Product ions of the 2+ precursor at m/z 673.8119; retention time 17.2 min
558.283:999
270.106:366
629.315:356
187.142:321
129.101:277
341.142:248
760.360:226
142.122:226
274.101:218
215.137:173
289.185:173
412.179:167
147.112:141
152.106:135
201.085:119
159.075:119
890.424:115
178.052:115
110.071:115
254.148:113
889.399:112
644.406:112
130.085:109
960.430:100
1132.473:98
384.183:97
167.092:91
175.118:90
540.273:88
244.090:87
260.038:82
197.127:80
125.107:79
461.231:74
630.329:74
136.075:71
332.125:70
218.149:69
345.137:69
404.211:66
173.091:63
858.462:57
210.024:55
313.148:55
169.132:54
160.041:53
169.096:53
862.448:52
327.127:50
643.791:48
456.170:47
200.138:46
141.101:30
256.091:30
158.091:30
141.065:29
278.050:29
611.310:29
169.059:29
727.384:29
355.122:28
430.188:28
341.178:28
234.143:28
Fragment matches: 558.283 y(6) | 270.106 int(PGD) | 629.315 y(7) | 187.142 a(2) | 129.101 y(1)-H2O | 341.142 int(APGD) | 760.360 y(8) | 274.101 int(TGN[Deamidated]) | 215.137 b(2) | 289.185 y(3) | 412.179 int(PGDAA) | 147.112 y(1) | 201.085 int(AE) | 159.075 int(TG) | 254.148 b(3)-H2O | 889.399 y(9) | 130.085 y(1)-NH3 | 960.430 y(10) | 540.273 y(6)-H2O | 244.090 int(GN[Deamidated]A) | 197.127 b(2)-H2O | 461.231 y(5) | 332.125 int(AEM) | 218.149 y(2) | 345.137 int(TGN[Deamidated]A) | 404.211 y(4) | 173.091 int(AE-CO) | 169.096 int(AP) | 200.138 y(2)-H2O | 141.101 int(AP-CO) | 256.091 int(TGN[Deamidated]-H2O) | 141.065 int(TG-H2O) | 611.310 y(7)-H2O
Candidate peptides:
  LTGN[Deamidated]AEMAPGDAAK [confident]
PTMs: deamidation on N4 | Explained intensity: 70% | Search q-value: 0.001 | Protein: Large ribosomal subunit protein bL35 (rpmI, O88059) | Position in protein: 44-57 | Precursor neutral mass: 1345.609 Da | Stretches of unproven order: L1-T2, G3-N4

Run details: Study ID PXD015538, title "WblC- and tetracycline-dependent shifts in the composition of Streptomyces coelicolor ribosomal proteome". The sample is from Streptomyces coelicolor A3(2). Recorded for this sample: strain: A3(2); material: 70S ribosome fraction; genotype: wblC deletion mutant; treatment: tetracycline; dose: 0.25 µg/ml; time: 2 h. Proteolysis: trypsin. Instrument: Q Exactive; fragmentation: HCD.